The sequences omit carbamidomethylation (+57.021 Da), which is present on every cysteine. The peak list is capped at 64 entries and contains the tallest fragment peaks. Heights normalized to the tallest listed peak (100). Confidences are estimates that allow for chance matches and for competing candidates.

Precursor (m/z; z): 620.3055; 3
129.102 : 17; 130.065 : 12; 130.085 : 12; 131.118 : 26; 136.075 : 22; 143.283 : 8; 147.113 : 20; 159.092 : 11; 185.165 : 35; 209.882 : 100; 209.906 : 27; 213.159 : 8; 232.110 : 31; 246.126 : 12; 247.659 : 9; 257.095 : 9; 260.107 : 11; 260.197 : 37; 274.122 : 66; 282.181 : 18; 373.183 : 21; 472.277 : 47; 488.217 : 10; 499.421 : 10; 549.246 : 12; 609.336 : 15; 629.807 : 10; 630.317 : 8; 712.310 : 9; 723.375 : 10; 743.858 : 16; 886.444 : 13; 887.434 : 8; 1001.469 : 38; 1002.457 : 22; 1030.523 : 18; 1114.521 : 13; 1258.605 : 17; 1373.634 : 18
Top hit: ICVIDSGIDYNHPDLK
Reliability: near certain, 99%
Also possible: none
Calculated monoisotopic mass: 1857.8931 Da
Mass error: +0.8 ppm
Explained intensity: 63%
Source protein: Subtilisin-like protease 1 (SUB1, A0A509AM03)
Taxon: Plasmodium berghei
Order not fixed by the main ion series: I1-C2, S6-I8, P13-D14
Peaks accounted for: 274.122 (b2) | 472.277 (y4) | 1001.469 (y8) | 260.197 (y2) | 185.165 (int(VI-CO)) | 232.110 (int(CV-CO)) | 136.075 (imm Y) | 1002.457 (y8 isotope) | 147.113 (y1) | 1373.634 (y12) | 129.102 (y1-H2O) | 1258.605 (y11) | 743.858 (y13 2+) | 609.336 (y5) | 886.444 (y7) | 246.126 (a2) | 130.085 (y1-NH3) | 260.107 (int(CV)) | 723.375 (y6) | 488.217 (int(CVID)) | 629.807 (y11 2+) | 887.434 (y7 isotope) | 630.317 (y11 2+ isotope) | 213.159 (int(VI))

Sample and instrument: The specimen is from Plasmodium berghei anka. Sample conditions: strain: ANKA; extract: immunoprecipitation (on-bead digest). Tandem mass spectra were obtained on Q Exactive HF.